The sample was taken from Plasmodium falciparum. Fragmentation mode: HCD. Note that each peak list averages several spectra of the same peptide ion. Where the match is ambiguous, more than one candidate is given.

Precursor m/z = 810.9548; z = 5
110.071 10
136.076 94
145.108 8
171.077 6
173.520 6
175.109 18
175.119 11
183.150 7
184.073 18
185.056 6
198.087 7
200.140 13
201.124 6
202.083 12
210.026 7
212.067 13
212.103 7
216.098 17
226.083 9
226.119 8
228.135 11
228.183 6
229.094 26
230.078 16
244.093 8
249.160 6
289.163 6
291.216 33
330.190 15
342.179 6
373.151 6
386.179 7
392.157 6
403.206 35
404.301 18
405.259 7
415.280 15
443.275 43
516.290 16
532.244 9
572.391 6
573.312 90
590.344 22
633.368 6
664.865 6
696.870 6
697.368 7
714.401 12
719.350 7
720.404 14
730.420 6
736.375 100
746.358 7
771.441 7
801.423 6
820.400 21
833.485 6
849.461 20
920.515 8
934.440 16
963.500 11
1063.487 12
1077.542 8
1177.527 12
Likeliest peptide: (+144.10)-ANIFDDNENMQNTNNYIDNNSNNC(+57.02)NNLYGINNR
How sure: firm
Mods: an iTRAQ 4-plex tag on the N-terminus and carbamidomethylation on C24
Chemical formula: C161[13C]3H248N53[15N]O63S2
Calculated monoisotopic mass: 4049.7375 Da
Matched intensity: 72%
Cleavages seen: 16 of 32
Matched peaks: 736.38 y6, 136.08 immonium Y, 573.31 y5, 443.28 b3, 403.21 y3, 229.09 internal NN, 590.34 b4, 820.40 b6, 849.46 y7, 184.07 internal NS-H2O, 216.10 internal NT, 934.44 b7, 516.29 y4, 230.08 internal DN, 330.19 b2, 415.28 a3, 200.14 internal NI-CO, 202.08 internal NS, 1063.49 b8, 1177.53 b9, 228.14 internal NI, 963.50 y8, 175.12 y1, 226.08 internal NE-H2O, 244.09 internal NE, 1077.54 y9, 145.11 intact tag, 198.09 internal NT-H2O, 719.35 y6-NH3, 386.18 y3-NH3, 392.16 internal NNY, 342.18 internal NNL, 289.16 y2